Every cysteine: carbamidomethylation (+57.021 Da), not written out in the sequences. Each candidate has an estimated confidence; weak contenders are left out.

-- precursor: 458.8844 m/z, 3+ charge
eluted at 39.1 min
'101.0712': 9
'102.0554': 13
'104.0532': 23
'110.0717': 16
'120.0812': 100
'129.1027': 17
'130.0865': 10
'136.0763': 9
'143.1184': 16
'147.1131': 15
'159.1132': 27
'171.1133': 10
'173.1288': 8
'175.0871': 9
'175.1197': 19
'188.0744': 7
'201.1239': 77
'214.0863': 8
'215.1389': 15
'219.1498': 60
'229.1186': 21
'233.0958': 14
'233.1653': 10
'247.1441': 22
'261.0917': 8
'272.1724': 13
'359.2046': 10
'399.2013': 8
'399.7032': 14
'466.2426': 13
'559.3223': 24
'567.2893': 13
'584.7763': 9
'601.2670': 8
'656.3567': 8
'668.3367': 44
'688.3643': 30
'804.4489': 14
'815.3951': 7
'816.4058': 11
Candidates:
1. MELESALHDSSR, 90%
Modified residues: none
Chemical formula: C55H91N17O22S
Intensity explained: 13%
Bond coverage: 3 of 11
Precursor neutral mass: 1373.631 Da
Residues the ladder does not order: M1-E2, L3-L7, H8-S11
Fragment assignments: 102.0554 E immonium, 104.0532 M immonium, 110.0717 H immonium, 175.1197 y1, 233.0958 a2, 261.0917 b2, 601.2670 y5

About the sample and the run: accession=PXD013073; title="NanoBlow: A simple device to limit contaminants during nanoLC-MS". The sample originates from Mus musculus. Recorded for this sample: material: brain tryptic digest; dose: 100 ng peptide injected. The digest was prepared with trypsin. Acquisition: HCD on Q Exactive.